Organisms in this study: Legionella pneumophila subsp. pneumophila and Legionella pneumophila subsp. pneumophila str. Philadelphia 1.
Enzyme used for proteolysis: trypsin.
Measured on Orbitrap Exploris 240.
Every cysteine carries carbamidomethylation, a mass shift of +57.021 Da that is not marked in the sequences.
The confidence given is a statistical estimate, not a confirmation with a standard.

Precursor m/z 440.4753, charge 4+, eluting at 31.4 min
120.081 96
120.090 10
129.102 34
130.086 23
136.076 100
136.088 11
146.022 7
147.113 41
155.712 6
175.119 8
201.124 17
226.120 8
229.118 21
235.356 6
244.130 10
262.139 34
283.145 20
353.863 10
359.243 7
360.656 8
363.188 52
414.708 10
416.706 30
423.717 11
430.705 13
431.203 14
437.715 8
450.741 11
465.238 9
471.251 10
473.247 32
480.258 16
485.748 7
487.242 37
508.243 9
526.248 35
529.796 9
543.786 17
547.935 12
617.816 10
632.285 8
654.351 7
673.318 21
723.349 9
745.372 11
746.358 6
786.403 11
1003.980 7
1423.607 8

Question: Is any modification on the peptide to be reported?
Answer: No, nothing to report.

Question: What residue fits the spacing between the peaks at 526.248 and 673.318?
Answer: The separation is 147.070, consistent with phenylalanine (F) at residue mass 147.068.

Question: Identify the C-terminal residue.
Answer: Lysine, i.e. K.

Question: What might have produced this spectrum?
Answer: VENKDHHLIFYTDK
Estimated probability: 0.99

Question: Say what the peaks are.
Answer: 120.081 is imm. F | 129.102 is y1-H2O | 130.086 is y1-NH3 | 136.076 is imm. Y | 147.113 is y1 | 201.124 is a2 | 229.118 is b2 | 244.130 is y2-H2O | 262.139 is y2 | 363.188 is y3 | 430.705 is b7^2 | 431.203 is b7^2+i | 471.251 is b4 | 487.242 is b8^2 | 508.243 is y4-H2O | 526.248 is y4 | 543.786 is b9^2 | 673.318 is y5 | 723.349 is b6 | 786.403 is y6

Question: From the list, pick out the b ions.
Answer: b2, b4, b6, b7, b8 and b9.

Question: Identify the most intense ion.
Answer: At m/z 136.076 the ion is imm. Y, which denotes the immonium ion of tyrosine.

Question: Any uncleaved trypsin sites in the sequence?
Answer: The missed-cleavage count is 1, with no cut after K4.